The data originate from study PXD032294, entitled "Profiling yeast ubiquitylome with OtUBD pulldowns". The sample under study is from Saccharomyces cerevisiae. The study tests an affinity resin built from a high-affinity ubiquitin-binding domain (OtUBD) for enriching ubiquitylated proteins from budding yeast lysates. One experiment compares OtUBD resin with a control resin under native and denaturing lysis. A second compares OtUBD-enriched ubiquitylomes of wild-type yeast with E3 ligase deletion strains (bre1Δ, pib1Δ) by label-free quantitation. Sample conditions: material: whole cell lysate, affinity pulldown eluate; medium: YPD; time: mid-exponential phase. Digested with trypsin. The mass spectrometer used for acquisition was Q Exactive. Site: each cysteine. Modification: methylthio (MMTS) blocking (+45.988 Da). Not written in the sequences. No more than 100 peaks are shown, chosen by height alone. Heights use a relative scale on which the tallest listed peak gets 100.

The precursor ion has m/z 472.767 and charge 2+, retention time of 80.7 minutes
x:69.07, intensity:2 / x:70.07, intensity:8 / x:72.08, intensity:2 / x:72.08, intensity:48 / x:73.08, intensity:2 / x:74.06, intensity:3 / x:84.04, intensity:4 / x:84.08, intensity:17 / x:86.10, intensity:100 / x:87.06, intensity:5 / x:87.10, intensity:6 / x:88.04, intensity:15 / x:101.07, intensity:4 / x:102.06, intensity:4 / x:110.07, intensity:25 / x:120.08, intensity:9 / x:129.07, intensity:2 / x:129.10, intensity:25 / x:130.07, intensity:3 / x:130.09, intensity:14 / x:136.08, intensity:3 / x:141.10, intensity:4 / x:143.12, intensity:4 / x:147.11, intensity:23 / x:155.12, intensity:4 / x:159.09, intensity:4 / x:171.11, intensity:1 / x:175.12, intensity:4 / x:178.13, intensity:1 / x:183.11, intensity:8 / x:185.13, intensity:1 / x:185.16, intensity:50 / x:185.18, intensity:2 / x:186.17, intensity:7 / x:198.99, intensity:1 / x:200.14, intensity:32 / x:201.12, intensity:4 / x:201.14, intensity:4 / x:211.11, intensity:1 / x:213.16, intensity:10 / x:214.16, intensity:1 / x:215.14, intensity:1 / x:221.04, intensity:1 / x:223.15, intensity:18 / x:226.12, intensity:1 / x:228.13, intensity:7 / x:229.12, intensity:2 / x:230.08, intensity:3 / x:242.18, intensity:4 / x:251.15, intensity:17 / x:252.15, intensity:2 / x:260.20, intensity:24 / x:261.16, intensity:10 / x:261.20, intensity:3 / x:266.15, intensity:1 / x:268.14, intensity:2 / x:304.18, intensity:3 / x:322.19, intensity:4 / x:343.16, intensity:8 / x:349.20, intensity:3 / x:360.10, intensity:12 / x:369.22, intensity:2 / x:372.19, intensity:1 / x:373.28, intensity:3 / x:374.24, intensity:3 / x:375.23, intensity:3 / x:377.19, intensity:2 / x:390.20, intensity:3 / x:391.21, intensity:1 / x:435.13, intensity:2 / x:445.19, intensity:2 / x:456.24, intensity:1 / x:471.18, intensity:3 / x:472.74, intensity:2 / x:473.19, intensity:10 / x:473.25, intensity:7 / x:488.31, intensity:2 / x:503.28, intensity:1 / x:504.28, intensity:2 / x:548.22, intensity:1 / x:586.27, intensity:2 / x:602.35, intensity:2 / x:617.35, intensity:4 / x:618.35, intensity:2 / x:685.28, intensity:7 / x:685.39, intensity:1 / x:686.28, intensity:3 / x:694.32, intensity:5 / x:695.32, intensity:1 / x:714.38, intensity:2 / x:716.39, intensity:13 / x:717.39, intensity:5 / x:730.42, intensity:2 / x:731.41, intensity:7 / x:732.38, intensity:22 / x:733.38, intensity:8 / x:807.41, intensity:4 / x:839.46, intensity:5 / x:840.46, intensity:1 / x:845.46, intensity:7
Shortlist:
1) VIDEDLIK (confidence 0.99)
Modifications: none
Bond coverage: 7 of 7
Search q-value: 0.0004
Protein: Ribosomal lysine N-methyltransferase 3 (RKM3, P38222)
Protein positions: 278-285
Precursor neutral mass: 943.519 Da
Residues whose order the peaks leave open: none
Labelled peaks:
* 86.10 = Imm-L/I
* 185.16 = a2
* 72.08 = Imm-V
* 129.10 = y1-H2O
* 260.20 = y2
* 147.11 = y1
* 732.38 = y6
* 84.08 = Imm-K-NH3
* 88.04 = Imm-D
* 130.09 = y1-NH3
* 360.10 = int(DED)
* 473.19 = int(IDED)
* 213.16 = b2
* 733.38 = y6 isotope
* 845.46 = y7
* 186.17 = a2 isotope
* 87.10 = Imm-L/I isotope
* 201.12 = int(ID-CO)
* 102.06 = Imm-E
* 84.04 = Imm-E-H2O
* 617.35 = y5
* 242.18 = y2-H2O
* 373.28 = y3
* 261.20 = y2 isotope
* 229.12 = int(ID)
* 488.31 = y4
* 73.08 = Imm-V isotope
* 214.16 = b2 isotope
Further peaks fit a co-eluting peptide: HLACVDLK [z=2] - b2 251.15, b3 322.19, b4 471.18, b6 685.28, y6 694.32, y7 807.41